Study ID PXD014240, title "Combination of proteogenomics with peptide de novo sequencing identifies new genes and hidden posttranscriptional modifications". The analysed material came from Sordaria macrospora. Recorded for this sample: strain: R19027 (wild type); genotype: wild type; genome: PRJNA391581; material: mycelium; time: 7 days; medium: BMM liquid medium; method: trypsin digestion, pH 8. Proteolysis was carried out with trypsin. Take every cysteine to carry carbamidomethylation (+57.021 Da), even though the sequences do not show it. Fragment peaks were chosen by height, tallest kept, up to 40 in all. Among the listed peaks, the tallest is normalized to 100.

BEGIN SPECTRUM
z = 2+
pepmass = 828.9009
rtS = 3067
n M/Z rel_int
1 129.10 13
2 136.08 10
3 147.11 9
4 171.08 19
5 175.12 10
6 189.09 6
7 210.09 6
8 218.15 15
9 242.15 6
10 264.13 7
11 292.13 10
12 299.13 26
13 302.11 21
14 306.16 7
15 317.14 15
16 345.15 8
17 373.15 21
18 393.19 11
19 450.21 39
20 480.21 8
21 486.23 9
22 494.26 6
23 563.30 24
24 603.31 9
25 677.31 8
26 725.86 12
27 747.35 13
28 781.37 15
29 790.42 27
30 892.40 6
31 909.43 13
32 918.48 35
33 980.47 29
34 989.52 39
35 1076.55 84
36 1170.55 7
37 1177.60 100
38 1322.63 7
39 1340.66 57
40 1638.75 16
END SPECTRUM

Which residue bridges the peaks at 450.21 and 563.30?
Observed 113.09, residue mass 113.08, matched to leucine or isoleucine (L/I).

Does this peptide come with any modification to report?
No reportable modification.

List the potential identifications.
STQYTSAQNLLGSMR [confident, 99%]

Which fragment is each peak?
* 136.08 = immonium Y
* 171.08 = b2-H2O
* 175.12 = y1
* 189.09 = b2
* 264.13 = internal-QY-CO
* 292.13 = internal-QY
* 299.13 = b3-H2O
* 306.16 = y2
* 317.14 = b3
* 393.19 = y3
* 450.21 = y4
* 480.21 = b4
* 563.30 = y5
* 725.86 = y13-H2O++
* 790.42 = y7
* 918.48 = y8
* 989.52 = y9
* 1076.55 = y10
* 1177.60 = y11
* 1322.63 = y12-H2O
* 1340.66 = y12

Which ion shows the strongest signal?
Ion y11 is the peak at m/z 1177.60: the last 11 residues (TSAQNLLGSMR), charge 1+.

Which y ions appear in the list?
y1, y2, y3, y4, y5, y7, y8, y9, y10, y11 and y12.

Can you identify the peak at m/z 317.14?
The ion b3 accounts for m/z 317.14: the first 3 residues (STQ), charge 1+.